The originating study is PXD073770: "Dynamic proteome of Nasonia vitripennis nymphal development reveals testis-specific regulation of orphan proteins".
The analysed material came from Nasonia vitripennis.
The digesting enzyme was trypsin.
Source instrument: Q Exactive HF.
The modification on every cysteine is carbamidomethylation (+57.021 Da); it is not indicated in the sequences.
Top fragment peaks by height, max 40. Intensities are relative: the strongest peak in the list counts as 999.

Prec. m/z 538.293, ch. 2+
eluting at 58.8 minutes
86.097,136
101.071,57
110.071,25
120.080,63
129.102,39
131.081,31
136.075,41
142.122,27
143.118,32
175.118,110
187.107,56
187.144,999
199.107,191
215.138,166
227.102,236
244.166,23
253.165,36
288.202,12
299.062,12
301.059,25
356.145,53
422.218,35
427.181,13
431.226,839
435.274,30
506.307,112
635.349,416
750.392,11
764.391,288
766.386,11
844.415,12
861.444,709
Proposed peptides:
1. TIPEEAFLR (prob. 0.99)
Modifications: none; Chemical formula: C49H78N12O15; Theoretical neutral mass: 1074.5710 Da; Bond coverage: 7 of 8; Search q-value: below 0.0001; Observed mass: 1074.571 Da
Annotation: {"175.118": "y1 +R", "288.202": "y2 +L", "435.274": "y3 +F", "506.307": "y4 +A", "635.349": "y5 +E", "764.391": "y6 +E", "861.444": "y7 +P", "431.226": "y7++", "215.138": "b2 +TI", "844.415": "y7-NH3", "422.218": "y7-H2O++", "187.144": "a2", "199.107": "internal PE-CO", "227.102": "internal PE", "356.145": "internal PEE", "427.181": "internal PEEA", "86.097": "imm. L/I", "120.080": "imm. F"}